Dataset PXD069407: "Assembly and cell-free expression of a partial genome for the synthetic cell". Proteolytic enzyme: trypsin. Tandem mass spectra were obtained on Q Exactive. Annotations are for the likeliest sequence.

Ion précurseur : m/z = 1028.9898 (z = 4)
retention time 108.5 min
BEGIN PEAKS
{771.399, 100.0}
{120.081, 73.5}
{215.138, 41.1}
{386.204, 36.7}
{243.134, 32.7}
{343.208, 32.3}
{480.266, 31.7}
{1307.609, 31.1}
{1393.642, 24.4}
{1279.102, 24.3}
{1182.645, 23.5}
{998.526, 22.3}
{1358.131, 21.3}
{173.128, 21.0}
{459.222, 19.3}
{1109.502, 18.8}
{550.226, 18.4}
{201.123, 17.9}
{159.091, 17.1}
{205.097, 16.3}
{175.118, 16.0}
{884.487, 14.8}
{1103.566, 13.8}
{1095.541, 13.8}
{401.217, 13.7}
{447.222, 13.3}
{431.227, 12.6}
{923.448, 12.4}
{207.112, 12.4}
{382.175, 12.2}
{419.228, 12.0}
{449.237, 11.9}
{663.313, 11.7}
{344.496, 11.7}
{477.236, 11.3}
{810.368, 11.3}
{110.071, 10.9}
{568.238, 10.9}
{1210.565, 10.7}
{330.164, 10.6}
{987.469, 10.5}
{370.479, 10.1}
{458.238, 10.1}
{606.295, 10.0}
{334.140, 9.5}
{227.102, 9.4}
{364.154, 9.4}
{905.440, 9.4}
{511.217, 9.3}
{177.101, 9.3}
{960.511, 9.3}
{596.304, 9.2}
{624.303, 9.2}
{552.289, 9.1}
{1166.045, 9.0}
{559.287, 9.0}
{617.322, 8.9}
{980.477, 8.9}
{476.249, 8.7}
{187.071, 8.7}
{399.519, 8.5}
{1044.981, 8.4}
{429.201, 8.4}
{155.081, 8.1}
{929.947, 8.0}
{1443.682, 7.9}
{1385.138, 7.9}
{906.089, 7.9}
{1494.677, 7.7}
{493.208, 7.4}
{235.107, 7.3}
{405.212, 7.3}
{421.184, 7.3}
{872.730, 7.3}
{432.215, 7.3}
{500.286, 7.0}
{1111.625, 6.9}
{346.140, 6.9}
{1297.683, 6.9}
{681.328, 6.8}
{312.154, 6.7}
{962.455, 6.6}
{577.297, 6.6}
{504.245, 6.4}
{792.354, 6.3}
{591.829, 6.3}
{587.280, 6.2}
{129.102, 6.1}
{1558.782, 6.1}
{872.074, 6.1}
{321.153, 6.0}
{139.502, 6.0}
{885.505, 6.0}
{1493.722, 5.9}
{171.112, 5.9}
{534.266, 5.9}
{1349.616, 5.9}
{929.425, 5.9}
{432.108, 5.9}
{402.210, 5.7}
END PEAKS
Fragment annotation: {"771.399": "y7", "120.081": "imm(F)", "215.138": "a2", "386.204": "y7^2", "243.134": "b2", "343.208": "y3", "480.266": "y4", "1307.609": "y23^2", "1393.642": "y25^2", "1279.102": "y22^2", "1182.645": "y11", "998.526": "y9", "1358.131": "y24^2", "173.128": "TV-CO internal", "459.222": "b4-H2O", "1109.502": "y19^2", "201.123": "TV internal", "205.097": "FG internal", "175.118": "y1", "884.487": "y8", "447.222": "FGEL internal", "923.448": "b8", "207.112": "SF-CO internal", "382.175": "SFF internal", "419.228": "LGFT internal", "449.237": "a4", "663.313": "b6-H2O", "477.236": "b4", "810.368": "b7", "110.071": "imm(H)", "1210.565": "b11-H2O", "330.164": "b3", "987.469": "y17^2", "606.295": "b5-H2O", "334.140": "FGE internal", "227.102": "PE internal", "905.440": "b8-H2O", "511.217": "ESFF internal", "177.101": "FG-CO internal", "596.304": "a5", "624.303": "b5", "1166.045": "y20^2", "617.322": "y5", "980.477": "b9", "187.071": "GE internal", "1044.981": "y18^2", "429.201": "PGHH internal", "155.081": "GP internal", "929.947": "y16^2", "1385.138": "y25-NH3^2", "235.107": "SF internal", "405.212": "GFTV internal", "1111.625": "y10", "1297.683": "y12", "681.328": "b6", "312.154": "b3-H2O", "962.455": "y26^3", "792.354": "b7-H2O", "591.829": "y11^2", "1558.782": "y14", "872.074": "y23^3", "1493.722": "y27^2", "171.112": "LG internal", "1349.616": "y24-NH3^2", "929.425": "y25^3"}
Best match: IESFFGELGFTVATGPEIEDDYHNFDALNIPGHHPAR
Confidence: 0.99
Other contenders: -
Elemental formula: C187H266N48O58; Monoisotopic mass: 4111.9341 Da; Error: -1.0 ppm; Share of listed intensity explained: 76%; Backbone bonds with an ion: 30 of 36; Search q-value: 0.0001; Source protein: Phenylalanine--tRNA ligase alpha subunit (pheS, P67037); Observed mass: 4111.930 Da; Residues the ladder does not order: I1-E2, P16-E17, Y22-H23, N24-F25, P31-G32, P35-A36